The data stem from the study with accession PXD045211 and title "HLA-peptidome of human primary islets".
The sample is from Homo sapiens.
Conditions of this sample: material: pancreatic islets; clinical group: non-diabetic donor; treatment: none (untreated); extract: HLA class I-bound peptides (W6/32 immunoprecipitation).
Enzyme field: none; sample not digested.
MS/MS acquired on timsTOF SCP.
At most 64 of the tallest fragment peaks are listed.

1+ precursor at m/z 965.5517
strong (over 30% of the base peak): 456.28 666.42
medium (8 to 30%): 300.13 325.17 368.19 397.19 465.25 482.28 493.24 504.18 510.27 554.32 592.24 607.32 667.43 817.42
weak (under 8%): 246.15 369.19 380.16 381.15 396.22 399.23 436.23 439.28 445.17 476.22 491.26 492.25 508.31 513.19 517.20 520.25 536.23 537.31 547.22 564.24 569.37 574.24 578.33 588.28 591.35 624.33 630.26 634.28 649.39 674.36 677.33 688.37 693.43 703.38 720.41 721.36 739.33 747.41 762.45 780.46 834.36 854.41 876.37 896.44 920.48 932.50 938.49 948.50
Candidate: GQNPLPLNL (confidence 99%)
Modified residues: none
Chemical formula: C43H72N12O13
Monoisotopic mass: 964.5342 Da
Precursor mass error: +10.6 ppm
Explained intensity: 55%
Bonds covered: 6 of 8
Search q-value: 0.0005
Protein match: Protein NYNRIN (NYNRIN, Q9P2P1)
Organism: Homo sapiens
Observed mass: 964.544 Da
Residues whose order the peaks leave open: G1-Q2, N8-L9
Peak assignments:
246.15 y2
456.28 y4
569.37 y5
666.42 y6
780.46 y7
300.13 b3
397.19 b4
510.27 b5
607.32 b6
720.41 b7
649.39 y6-NH3
380.16 b4-NH3
492.25 b5-H2O
493.24 b5-NH3
703.38 b7-NH3
817.42 b8-NH3
369.19 a4
482.28 a5
948.50 precursor-NH3
667.43 y6 M+1